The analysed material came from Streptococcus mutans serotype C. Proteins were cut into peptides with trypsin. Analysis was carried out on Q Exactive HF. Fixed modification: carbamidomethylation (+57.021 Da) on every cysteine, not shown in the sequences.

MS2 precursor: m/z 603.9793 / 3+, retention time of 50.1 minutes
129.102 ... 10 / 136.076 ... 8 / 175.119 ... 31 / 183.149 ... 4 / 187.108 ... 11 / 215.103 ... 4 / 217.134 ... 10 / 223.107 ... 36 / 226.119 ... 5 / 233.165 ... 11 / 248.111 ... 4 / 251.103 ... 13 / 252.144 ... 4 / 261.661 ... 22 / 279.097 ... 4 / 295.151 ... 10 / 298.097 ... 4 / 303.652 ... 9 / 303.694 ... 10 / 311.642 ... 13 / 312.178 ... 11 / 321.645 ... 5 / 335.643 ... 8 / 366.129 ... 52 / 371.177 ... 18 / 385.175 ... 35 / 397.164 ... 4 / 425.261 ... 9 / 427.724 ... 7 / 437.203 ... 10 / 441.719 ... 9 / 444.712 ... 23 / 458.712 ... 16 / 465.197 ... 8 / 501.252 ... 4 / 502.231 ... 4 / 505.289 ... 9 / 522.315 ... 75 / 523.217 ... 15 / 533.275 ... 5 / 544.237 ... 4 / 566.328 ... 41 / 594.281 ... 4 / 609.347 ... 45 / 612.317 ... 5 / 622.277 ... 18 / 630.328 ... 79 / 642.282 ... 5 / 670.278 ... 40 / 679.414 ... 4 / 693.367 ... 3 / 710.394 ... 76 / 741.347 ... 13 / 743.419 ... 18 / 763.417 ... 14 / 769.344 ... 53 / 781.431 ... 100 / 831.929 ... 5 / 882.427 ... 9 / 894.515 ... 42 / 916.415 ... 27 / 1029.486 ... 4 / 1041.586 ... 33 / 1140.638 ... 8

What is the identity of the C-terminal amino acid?
Arginine [R].

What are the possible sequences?
FPQCHVFIATSPIHR (confidence 99%)

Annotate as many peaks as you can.
175.119 (y_1) | 217.134 (a_2) | 226.119 (PQ internal) | 261.661 (y_4(2+)) | 295.151 (y_2-17) | 298.097 (CH internal) | 312.178 (y_2) | 335.643 (b_5(2+)) | 385.175 (b_6(2+)) | 397.164 (CHV internal) | 425.261 (y_3) | 458.712 (b_7(2+)) | 505.289 (y_4-17) | 522.315 (y_4) | 544.237 (CHVF internal) | 609.347 (y_5) | 622.277 (PQCHV internal) | 642.282 (a_5) | 670.278 (b_5) | 693.367 (y_6-17) | 710.394 (y_6) | 741.347 (a_6) | 763.417 (y_7-18) | 769.344 (b_6) | 781.431 (y_7) | 831.929 (y_14(2+)) | 894.515 (y_8) | 916.415 (b_7) | 1029.486 (b_8) | 1041.586 (y_9) | 1140.638 (y_10)

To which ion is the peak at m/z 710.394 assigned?
m/z 710.394: y_6, the last 6 residues (TSPIHR), charge 1+.